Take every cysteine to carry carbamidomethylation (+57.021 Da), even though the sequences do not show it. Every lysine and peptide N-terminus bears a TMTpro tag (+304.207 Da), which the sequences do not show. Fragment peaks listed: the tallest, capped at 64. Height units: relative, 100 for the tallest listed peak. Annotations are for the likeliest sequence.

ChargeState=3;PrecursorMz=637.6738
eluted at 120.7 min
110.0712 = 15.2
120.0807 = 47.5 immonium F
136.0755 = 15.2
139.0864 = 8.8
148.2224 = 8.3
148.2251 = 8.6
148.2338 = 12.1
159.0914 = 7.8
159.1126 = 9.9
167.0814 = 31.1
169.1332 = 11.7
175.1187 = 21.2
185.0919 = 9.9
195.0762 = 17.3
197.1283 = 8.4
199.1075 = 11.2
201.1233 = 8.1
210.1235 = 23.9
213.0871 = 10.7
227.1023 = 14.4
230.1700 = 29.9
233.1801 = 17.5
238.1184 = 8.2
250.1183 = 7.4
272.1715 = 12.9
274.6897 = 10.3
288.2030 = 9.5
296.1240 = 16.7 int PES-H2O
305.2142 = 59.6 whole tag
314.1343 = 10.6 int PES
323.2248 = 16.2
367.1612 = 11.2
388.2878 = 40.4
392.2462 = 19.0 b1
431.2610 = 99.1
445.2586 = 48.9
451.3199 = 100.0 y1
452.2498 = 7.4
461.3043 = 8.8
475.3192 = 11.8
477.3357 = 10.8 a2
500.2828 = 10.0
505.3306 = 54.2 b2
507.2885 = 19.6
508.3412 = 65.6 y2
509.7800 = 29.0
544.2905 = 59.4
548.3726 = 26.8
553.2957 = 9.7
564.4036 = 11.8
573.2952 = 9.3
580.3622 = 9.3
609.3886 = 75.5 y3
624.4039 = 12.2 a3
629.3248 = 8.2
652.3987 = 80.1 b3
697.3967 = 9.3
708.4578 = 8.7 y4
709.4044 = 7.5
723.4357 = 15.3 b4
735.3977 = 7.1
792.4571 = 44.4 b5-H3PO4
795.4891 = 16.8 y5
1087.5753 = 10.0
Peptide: SIFAS[+79.9663]PESVTGK
Match probability: 0.99
Theoretical neutral mass: 1910.0047 Da
Mass error: -2.7 ppm
Explained intensity: 44%
Cleavages seen: 9 of 11
Protein's organism: Homo sapiens
Order not fixed by the main ion series: S5-E7

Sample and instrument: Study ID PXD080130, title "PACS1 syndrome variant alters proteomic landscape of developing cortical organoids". Sample: Homo sapiens. The sample: material: cortical organoids. Proteolysis: trypsin. Acquired on Orbitrap Fusion Lumos with HCD.